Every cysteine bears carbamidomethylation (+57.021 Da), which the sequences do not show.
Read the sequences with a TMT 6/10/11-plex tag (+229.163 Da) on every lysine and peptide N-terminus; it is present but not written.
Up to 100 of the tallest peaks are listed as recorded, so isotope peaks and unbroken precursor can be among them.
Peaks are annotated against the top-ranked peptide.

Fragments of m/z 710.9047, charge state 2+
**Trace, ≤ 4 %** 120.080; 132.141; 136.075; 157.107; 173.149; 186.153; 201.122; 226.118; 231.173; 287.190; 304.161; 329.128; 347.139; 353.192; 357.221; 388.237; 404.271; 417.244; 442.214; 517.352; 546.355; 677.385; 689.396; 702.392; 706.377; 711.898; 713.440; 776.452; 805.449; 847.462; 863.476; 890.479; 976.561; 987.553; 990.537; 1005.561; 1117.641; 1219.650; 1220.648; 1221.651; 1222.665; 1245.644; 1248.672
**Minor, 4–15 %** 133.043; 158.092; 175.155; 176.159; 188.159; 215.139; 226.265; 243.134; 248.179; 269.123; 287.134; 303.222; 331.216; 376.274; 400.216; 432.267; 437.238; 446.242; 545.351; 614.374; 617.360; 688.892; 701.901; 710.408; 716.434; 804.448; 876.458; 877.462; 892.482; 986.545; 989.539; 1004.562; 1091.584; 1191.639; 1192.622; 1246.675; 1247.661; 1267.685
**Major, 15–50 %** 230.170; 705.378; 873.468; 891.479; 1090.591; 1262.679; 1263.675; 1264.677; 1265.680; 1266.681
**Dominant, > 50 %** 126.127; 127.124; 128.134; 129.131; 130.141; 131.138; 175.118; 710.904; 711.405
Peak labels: [(175.118, "y1+"), (304.161, "y2+"), (417.244, "y3+"), (617.360, "y5+"), (716.434, "y6+"), (876.458, "y7+"), (989.539, "y8+"), (1090.591, "y9+"), (331.216, "b1+"), (432.267, "b2+"), (545.351, "b3+"), (705.378, "b4+"), (804.448, "b5+"), (891.479, "b6+"), (1004.562, "b7+"), (1117.641, "b8+"), (157.107, "y1-H2O+"), (158.092, "y1-NH3+"), (287.134, "y2-NH3+"), (400.216, "y3-NH3+"), (873.468, "b6-H2O+"), (986.545, "b7-H2O+"), (303.222, "a1+"), (404.271, "a2+"), (517.352, "a3+"), (677.385, "a4+"), (776.452, "a5+"), (976.561, "a7+"), (701.901, "parent-H2O++"), (702.392, "parent-NH3++"), (710.904, "parent++"), (201.122, "internal-SI"), (215.139, "internal-TL"), (243.134, "internal-LE"), (329.128, "internal-CVS-H2O"), (347.139, "internal-CVS"), (133.043, "imm. C(cam)"), (230.170, "tag ion"), (126.127, "reporter ion"), (127.124, "reporter ion"), (128.134, "reporter ion"), (129.131, "reporter ion"), (130.141, "reporter ion"), (131.138, "reporter ion"), (132.141, "reporter ion 13C"), (231.173, "tag ion 13C"), (546.355, "b3+ 13C"), (706.377, "b4+ 13C"), (711.405, "parent++ 13C"), (805.449, "b5+ 13C"), (877.462, "y7+ 13C"), (892.482, "b6+ 13C"), (987.553, "b7-H2O+ 13C"), (990.537, "y8+ 13C"), (1005.561, "b7+ 13C")]
Putative peptide: TTLCVSILER
Assignment confidence: near certain, 99%
Calculated monoisotopic mass: 1419.7958 Da | Mass error: -0.7 ppm | Bond coverage: 9 of 9 | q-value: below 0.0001 | Protein match: 26S proteasome non-ATPase regulatory subunit 5 (PSMD5, Q16401) | Location: 61-70 | Species: Homo sapiens | Observed mass: 1419.795 Da

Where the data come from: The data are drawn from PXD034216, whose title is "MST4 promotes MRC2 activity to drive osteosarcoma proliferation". Material from Homo sapiens was analysed. Experimental condition: strain: SaOS-2; material: osteosarcoma cells; tmt mix: MST4 overexpression and empty vector control, three replicates each. The protease used was trypsin. Fragmentation: HCD; instrument: Orbitrap Fusion.